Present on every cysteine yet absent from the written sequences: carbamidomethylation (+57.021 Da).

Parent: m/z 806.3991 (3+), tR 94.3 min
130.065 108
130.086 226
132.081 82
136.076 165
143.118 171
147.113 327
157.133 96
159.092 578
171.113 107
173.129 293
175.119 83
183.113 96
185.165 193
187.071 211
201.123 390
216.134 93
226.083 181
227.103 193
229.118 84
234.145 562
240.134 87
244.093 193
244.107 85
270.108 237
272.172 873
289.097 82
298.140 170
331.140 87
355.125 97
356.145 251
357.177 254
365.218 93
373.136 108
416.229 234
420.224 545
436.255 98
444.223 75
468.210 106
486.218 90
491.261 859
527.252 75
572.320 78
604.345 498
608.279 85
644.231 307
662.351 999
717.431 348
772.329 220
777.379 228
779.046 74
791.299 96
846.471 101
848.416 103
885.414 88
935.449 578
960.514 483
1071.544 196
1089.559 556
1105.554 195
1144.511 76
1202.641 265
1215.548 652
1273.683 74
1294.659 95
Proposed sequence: LSGWKPEECGAIENELIAWSK 99%
Chemical formula: C108H165N27O34S | Theoretical neutral mass: 2416.1733 Da | Precursor error: +0.9 ppm | Matched intensity: 63% | Backbone bonds with an ion: 14 of 20 | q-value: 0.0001 | Protein: CBM20 domain-containing protein (KK1_008264, A0A151U892) | Position in protein: 501-521
Ions assigned:
130.086,y1-17
147.113,y1
159.092,immonium W
173.129,a2
183.113,b2-18
201.123,b2
216.134,y2-18
226.083,EN-18 internal
227.103,PE internal
234.145,y2
240.134,b3-18
244.093,EN internal
244.107,GW internal
289.097,CGA internal
331.140,SGW internal
355.125,ENE-18 internal
356.145,PEE internal
357.177,IEN internal
373.136,ENE internal
416.229,a4
420.224,y3
444.223,b4
486.218,IENE internal
491.261,y4
572.320,b5
604.345,y5
608.279,b11^2+
644.231,PEECGA internal
717.431,y6
846.471,y7
960.514,y8
1071.544,y9-18
1089.559,y9
1144.511,b10
1202.641,y10
1215.548,b11
1273.683,y11

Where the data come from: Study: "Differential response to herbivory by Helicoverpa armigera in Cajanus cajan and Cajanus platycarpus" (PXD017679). Taxonomy: Cajanus cajan. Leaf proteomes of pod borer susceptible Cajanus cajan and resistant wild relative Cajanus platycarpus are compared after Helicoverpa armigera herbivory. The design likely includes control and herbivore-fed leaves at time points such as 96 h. Experimental condition: material: leaf. Peptides were generated by digestion with trypsin. MS/MS acquired on Q Exactive HF.